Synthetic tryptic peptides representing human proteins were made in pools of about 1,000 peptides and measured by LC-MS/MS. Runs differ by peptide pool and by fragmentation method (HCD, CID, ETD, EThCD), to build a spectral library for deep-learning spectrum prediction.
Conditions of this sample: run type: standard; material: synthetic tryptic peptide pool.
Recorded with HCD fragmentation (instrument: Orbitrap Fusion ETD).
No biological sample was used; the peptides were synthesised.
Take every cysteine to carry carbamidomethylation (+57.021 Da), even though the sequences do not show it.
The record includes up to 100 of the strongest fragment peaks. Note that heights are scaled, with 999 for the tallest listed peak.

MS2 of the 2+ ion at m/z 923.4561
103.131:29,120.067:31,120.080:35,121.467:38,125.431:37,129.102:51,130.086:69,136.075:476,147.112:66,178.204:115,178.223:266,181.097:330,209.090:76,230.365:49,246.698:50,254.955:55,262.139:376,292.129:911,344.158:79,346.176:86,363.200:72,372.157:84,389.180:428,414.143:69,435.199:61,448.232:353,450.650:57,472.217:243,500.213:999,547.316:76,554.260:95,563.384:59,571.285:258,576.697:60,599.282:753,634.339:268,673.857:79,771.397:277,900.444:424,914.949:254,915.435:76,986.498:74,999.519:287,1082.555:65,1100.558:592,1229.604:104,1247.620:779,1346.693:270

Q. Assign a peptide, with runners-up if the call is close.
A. (pyro)-QPYQVFTVEHSVSVDK (prob. 0.99)

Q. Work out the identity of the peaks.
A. 500.213 -> b(4), 292.129 -> internal YQ, 1247.620 -> y(11), 599.282 -> b(5), 1100.558 -> y(10), 136.075 -> imm(Y), 389.180 -> internal PYQ, 900.444 -> y(8), 262.139 -> y(2), 448.232 -> y(4), 181.097 -> a(2), 999.519 -> y(9), 771.397 -> y(7), 1346.693 -> y(12), 634.339 -> y(6), 571.285 -> a(5), 914.949 -> p-NH3^2+, 472.217 -> a(4), 1229.604 -> y(11)-H2O, 372.157 -> b(3), 344.158 -> a(3), 673.857 -> y(12)^2+, 209.090 -> b(2), 547.316 -> y(5), 130.086 -> y(1)-NH3, 147.112 -> y(1), 1082.555 -> y(10)-H2O, 129.102 -> y(1)-H2O, 120.080 -> imm(F)

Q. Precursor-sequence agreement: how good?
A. A theoretical m/z of 923.4545 puts the error at +1.7 ppm.